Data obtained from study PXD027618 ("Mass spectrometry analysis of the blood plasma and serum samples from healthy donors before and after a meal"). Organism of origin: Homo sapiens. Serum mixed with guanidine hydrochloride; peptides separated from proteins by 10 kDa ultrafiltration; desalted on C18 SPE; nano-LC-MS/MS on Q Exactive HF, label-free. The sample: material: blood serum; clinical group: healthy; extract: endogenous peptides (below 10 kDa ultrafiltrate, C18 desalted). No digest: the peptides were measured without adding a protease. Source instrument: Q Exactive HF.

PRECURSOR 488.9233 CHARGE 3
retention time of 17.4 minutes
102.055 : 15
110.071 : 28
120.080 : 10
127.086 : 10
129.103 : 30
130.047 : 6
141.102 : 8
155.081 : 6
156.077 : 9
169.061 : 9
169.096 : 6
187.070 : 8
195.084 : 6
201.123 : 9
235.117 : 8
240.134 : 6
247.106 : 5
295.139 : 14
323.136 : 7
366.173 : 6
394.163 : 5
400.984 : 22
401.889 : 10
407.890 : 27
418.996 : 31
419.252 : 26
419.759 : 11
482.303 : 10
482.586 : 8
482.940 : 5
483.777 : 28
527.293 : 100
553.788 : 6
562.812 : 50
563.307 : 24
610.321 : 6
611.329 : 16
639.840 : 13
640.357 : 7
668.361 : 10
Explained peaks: 482.303 -> y4, 419.252 -> y8 2+, 483.777 -> y9 2+, 527.293 -> y10 2+, 562.812 -> y11 2+, 611.329 -> y12 2+, 407.890 -> y12 3+, 639.840 -> y13 2+, 668.361 -> y14 2+, 187.070 -> b2, 553.788 -> y11-H2O 2+, 169.061 -> b2-H2O, 323.136 -> b4-H2O, 394.163 -> b5-H2O, 102.055 -> a1, 127.086 -> internal GP-CO, 141.102 -> internal PA-CO, 155.081 -> internal GP, 169.096 -> internal PA, 419.759 -> y8 2+ iso1, 563.307 -> y11 2+ iso1
Peptide call: EGGPASEGAARPLPR - 99%
Modified residues: none | Chemical formula: C61H101N21O21 | Theoretical neutral mass: 1463.7481 Da | Precursor error: -0.0 ppm | Intensity explained: 64% | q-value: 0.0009 | Protein: Macrophage colony-stimulating factor 1 (CSF1, P09603) | Protein positions: 456-470 | Neutral mass: 1463.748 Da | Order not fixed by the main ion series: G8-R11, P12-R15